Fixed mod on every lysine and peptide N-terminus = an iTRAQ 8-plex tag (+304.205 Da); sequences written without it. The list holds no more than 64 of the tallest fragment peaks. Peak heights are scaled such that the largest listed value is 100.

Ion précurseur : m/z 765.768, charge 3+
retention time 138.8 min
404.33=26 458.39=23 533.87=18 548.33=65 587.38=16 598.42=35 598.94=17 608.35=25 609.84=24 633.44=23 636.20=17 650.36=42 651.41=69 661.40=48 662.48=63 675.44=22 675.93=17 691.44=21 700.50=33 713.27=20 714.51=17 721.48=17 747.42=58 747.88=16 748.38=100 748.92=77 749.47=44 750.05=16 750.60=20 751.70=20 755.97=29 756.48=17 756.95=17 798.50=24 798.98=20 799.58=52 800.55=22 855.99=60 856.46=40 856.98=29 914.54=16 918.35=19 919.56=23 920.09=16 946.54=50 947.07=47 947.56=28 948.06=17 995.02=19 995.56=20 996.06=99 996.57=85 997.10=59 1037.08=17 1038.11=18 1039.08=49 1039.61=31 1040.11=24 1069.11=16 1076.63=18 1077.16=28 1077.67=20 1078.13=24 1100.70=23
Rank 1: VTKEEWDVIEGLIR 99%
Modifications: only the fixed ones; Bonds covered: 8 of 13; From protein: 2,4-dienoyl-CoA reductase [(3E)-enoyl-CoA-producing], mitochondrial (Decr1, Q64591); Position in protein: 317-330; Organism: Rattus norvegicus; Measured neutral mass: 2294.282 Da; Order taken from the database: T2-E4, G11-R14
Peaks accounted for:
458.39 y4
587.38 y5
700.50 y6
799.58 y7
914.54 y8
1100.70 y9
946.54 y13(2+)
404.33 b1
533.87 b4(2+)
598.42 b5(2+)
691.44 b6(2+)
748.92 b7(2+)
798.50 b8(2+)
919.56 b10(2+) or b3-H2O
800.55 y7 iso1

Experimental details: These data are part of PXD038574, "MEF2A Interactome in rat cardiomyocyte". The sample was sourced from Rattus norvegicus. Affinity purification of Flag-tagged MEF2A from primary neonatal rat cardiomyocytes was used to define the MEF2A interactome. Anti-Flag magnetic bead IP, acidic elution, trypsin digestion, iTRAQ 6-plex labelling, pooled, C18 desalting and high-pH reversed-phase fractionation; nano-LC C18 on Orbitrap Fusion with SPS-MS3 quantification. Recorded for this sample: strain: Sprague Dawley; material: primary neonatal cardiomyocytes; treatment: anti-Flag immunoprecipitation; medium: DMEM/F12 with 10% fetal bovine serum; mixed conditions: 3 Flag-MEF2A transfected and 3 non-transfected control IPs. Proteolysis was carried out with trypsin. Which instrument and fragmentation? Orbitrap Fusion and CID. Expect fragment mass errors of up to 0.5 m/z.